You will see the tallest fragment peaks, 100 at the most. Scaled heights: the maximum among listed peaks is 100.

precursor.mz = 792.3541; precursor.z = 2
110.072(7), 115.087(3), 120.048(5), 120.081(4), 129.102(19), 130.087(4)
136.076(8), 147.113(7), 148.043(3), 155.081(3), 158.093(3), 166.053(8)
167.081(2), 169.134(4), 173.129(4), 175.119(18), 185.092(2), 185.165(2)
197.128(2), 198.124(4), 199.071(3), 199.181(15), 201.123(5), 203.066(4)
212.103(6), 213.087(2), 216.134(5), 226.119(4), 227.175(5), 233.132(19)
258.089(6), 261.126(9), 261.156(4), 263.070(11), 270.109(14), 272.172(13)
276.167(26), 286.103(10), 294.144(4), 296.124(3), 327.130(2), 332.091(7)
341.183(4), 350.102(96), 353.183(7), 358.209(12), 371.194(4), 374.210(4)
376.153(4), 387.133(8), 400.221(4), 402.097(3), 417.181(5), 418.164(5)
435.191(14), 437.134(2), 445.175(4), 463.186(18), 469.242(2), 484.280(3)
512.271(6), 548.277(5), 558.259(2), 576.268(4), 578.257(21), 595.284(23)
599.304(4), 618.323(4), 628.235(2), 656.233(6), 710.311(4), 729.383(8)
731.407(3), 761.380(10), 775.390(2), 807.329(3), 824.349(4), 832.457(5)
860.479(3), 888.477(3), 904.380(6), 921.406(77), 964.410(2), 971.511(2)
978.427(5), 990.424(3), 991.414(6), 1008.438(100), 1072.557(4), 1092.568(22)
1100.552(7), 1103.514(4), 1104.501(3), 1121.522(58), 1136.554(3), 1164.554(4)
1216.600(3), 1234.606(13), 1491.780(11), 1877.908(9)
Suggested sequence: SDM[+15.9949]ILSPNDW[+31.9898]TTR
P(correct): 0.90
Chemical formula: C65H102N18O26S; Calculated mass: 1582.6933 Da; Error: +0.2 ppm; Explained intensity: 67%; Backbone bonds with an ion: 10 of 12; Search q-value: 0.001; Neutral mass: 1582.694 Da
What each peak is: 158.093 y1-NH3, 167.081 internal SP-H2O, 173.129 internal LS-CO, 175.119 y1, 185.092 internal SP, 199.181 internal IL-CO, 201.123 internal LS, 203.066 b2, 212.103 internal PN, 227.175 internal IL, 233.132 internal M[+15.9949]I-CO, 261.126 internal M[+15.9949]I, 263.070 internal DM[+15.9949], 276.167 y2, 286.103 b3-CH4SO, 327.130 internal PND, 332.091 b3-H2O, 350.102 b3, 374.210 internal M[+15.9949]IL, 376.153 internal DM[+15.9949]I, 435.191 a4, 445.175 b4-H2O, 463.186 b4, 512.271 b5-CH4SO, 548.277 a5, 558.259 b5-H2O, 576.268 b5, 578.257 y4-NH3, 595.284 y4, 599.304 b6-CH4SO, 710.311 y5, 807.329 y6-NH3, 824.349 y6, 904.380 y7-NH3, 921.406 y7, 990.424 y8-H2O, 991.414 y8-NH3, 1008.438 y8, 1103.514 y9-H2O, 1104.501 y9-NH3, 1121.522 y9, 1216.600 y10-H2O, 1234.606 y10

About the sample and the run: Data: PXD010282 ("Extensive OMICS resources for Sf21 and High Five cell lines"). Species listed for the study: Spodoptera frugiperda and Trichoplusia ni. Sample conditions: strain: Sf21; material: cells; extract: tryptic peptides, high pH reversed-phase prefractionated; method: MaxQuant Andromeda peak list, HCD FTMS. Proteolytic enzyme: trypsin. Fragment m/z values are singly charged equivalents where a charge could be assigned, and as recorded otherwise.